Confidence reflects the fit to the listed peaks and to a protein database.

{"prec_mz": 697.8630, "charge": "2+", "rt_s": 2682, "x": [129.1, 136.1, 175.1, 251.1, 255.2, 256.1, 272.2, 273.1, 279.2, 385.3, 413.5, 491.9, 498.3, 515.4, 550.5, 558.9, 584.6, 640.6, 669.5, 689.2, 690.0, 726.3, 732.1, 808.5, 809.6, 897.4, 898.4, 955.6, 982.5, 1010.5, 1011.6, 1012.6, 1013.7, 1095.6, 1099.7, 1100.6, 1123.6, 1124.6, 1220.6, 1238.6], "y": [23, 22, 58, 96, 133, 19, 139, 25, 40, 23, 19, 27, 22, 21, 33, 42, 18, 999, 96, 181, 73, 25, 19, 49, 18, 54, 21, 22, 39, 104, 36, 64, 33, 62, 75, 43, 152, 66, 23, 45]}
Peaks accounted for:
136.1  imm. Y
175.1  y1+
251.1  a2+
255.2  y2-NH3+
272.2  y2+
279.2  b2+
385.3  y3+
498.3  y4+
515.4  y9++
558.9  y10++
640.6  y11++
669.5  y6+
689.2  precursor-H2O++
726.3  b6+
808.5  y7-NH3+
809.6  y7-NH3+ M+1
897.4  b8+
898.4  b8+ M+1
955.6  y8-NH3+
982.5  a9+
1010.5  b9+
1011.6  b9+ M+1
1012.6  y9-NH3+
1013.7  y9-NH3+ M+1
1095.6  a10+
1099.7  y10-NH3+
1100.6  y10-NH3+ M+1
1123.6  b10+
1124.6  b10+ M+1
1220.6  b11+
Suggested sequence: DYSGFRGNIIPR 0.99
Elemental formula: C62H95N19O18 | Theoretical neutral mass: 1393.7102 Da | Error: +0.9 ppm | Explained intensity: 90% | Cleavages seen: 8 of 11 | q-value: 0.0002 | Species: Homo sapiens | Neutral mass: 1393.711 Da | Order not shown by the fragments: G4-R6, G7-N8

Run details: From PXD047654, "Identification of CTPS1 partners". The sample originates from Homo sapiens. Conditions of this sample: strain: HEK293T; material: cells; extract: GFP-Trap immunoprecipitate, on-bead tryptic digest. The proteins underwent trypsin digestion. Spectra were acquired by HCD fragmentation; the instrument was Orbitrap Fusion. Fragment masses are of low resolution, good to about 0.5 m/z.